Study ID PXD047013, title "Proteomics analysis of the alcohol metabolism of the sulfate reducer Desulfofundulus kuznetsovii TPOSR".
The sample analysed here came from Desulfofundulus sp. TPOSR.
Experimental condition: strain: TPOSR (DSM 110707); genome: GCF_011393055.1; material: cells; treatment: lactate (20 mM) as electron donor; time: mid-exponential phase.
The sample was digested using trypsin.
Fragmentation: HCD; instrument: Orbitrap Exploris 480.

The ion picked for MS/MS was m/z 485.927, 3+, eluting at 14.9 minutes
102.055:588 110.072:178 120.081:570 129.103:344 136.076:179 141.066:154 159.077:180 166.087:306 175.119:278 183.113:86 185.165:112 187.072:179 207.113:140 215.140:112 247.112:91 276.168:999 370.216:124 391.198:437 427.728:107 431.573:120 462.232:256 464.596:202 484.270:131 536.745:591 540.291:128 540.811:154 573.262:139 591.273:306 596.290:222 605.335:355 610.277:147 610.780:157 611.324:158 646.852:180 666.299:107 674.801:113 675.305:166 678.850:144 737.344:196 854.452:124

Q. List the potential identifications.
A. VM(+15.99)ELLDKAHVER [99%]

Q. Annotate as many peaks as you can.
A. 175.119 y1, 540.291 y4, 611.324 y5, 370.216 y6^2+, 854.452 y7, 427.728 y7^2+, 484.270 y8^2+, 540.811 y9^2+, 605.335 y10^2+, 678.850 y11^2+, 247.112 b2, 646.852 y11-64^2+, 183.113 b2-64, 464.596 p-64^3+, 102.055 Imm-E, 110.072 Imm-H

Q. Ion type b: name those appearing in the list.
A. b2.

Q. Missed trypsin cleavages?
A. Missed after K7; count 1.

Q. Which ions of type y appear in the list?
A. y1, y4, y5, y6, y7, y8, y9, y10 and y11.

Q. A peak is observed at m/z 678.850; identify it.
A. The signal at m/z 678.850 is annotated y11^2+: the last 11 residues (MELLDKAHVER), charge 2+.